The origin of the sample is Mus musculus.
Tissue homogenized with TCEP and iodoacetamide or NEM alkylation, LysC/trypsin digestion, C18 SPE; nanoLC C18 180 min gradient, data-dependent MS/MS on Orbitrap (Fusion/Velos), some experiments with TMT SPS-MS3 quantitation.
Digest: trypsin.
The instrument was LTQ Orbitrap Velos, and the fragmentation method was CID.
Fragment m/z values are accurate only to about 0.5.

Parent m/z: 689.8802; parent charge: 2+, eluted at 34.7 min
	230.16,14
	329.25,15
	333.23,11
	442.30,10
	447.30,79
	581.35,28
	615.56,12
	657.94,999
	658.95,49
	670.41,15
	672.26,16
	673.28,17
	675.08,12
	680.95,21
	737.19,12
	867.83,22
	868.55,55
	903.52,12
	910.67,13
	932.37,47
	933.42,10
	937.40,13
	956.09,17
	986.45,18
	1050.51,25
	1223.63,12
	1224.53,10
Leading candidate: [+229.1629]-VLC[+125.0477]M[+15.9949]DAK[+229.1629] [highly likely, 90%]
Error: +4.1 ppm
Bond coverage: 4 of 6
Organism: Mus musculus
Precursor neutral mass: 1377.746 Da
Order not fixed by the main ion series: M4-D5, A6-K7
Ions assigned:
447.30  y2
1050.51  y6
329.25  b1
442.30  b2
670.41  b3
932.37  b5
680.95  p-H2O^2+
933.42  b5 13C